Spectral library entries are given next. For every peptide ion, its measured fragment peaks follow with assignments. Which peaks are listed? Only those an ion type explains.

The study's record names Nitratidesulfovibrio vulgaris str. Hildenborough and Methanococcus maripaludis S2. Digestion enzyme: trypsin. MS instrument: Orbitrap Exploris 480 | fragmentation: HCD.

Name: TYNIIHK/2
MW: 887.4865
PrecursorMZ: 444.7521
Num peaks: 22
110.072 98 immonium H
129.103 102 y1-H2O
130.087 33 y1-NH3
136.076 133 immonium Y
147.113 78 y1
228.135 49 internal-NI
237.124 999 a2
251.151 52 internal-IH
265.119 116 b2
266.161 110 y2-H2O
278.115 35 internal-YN
284.172 297 y2
364.234 31 internal-IIH
379.158 61 b3
394.227 81 y6 2+
397.257 137 y3
478.279 75 internal-NIIH
492.245 37 b4
510.342 116 y4
607.357 84 y5-NH3
624.384 617 y5
787.450 129 y6
Certainty: confident, 99%

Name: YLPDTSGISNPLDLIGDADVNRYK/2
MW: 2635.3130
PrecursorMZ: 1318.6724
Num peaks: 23
129.103 238 y1-H2O
136.076 256 immonium Y
249.161 348 a2
277.157 220 b2
314.136 351 internal-PDT
571.271 383 internal-PDTSGI
580.328 204 y4
679.390 558 y5
734.342 222 b7
794.415 188 y6
847.424 309 b8
865.455 857 y7
1037.505 999 y9
1048.507 195 b10
1150.591 366 y10
1172.090 464 y22-NH3 2+
1180.613 465 y22 2+
1263.667 603 y11
1264.676 797 y11 iso1
1310.159 282 parent-NH3 2+
1378.702 234 y12
1379.696 302 y12 iso1
1588.839 404 y14
Certainty: confident, 99%

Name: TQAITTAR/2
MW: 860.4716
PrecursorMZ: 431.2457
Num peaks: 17
101.071 25 immonium Q
173.093 60 internal-TA
175.120 73 y1
202.119 34 a2
212.104 36 b2-H2O
229.132 25 y2-NH3
230.114 309 b2
301.152 114 b3
347.206 50 y3
371.715 91 y7-H2O 2+
422.239 23 parent-H2O 2+
422.732 19 parent-NH3 2+
448.253 271 y4
561.338 299 y5
632.375 999 y6
743.408 132 y7-NH3
760.439 32 y7
Certainty: confident, 99%

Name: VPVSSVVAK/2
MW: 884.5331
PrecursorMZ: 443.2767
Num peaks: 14
129.103 294 y1-H2O
147.113 76 y1
169.134 344 a2
197.129 234 b2
199.145 77 internal-VV
218.151 70 y2
317.219 54 y3
373.208 41 internal-VSSV
393.741 999 y8 2+
470.265 52 b5
569.332 51 b6
590.353 570 y6
689.423 398 y7
786.475 226 y8
Certainty: confident, 99%

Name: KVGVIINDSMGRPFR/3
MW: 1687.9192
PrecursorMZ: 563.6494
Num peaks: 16
101.107 25 a1
120.081 42 immonium F
175.119 119 y1
228.171 40 b2
322.189 29 y2
419.241 39 y3
425.722 193 y7 2+
540.253 31 y9 2+
557.973 56 parent-NH3 3+
596.799 133 y10 2+
653.342 253 y11 2+
702.876 62 y12 2+
731.386 999 y13 2+
780.922 440 y14 2+
1062.475 40 y9-NH3
1175.563 24 y10-NH3
Certainty: confident, 99%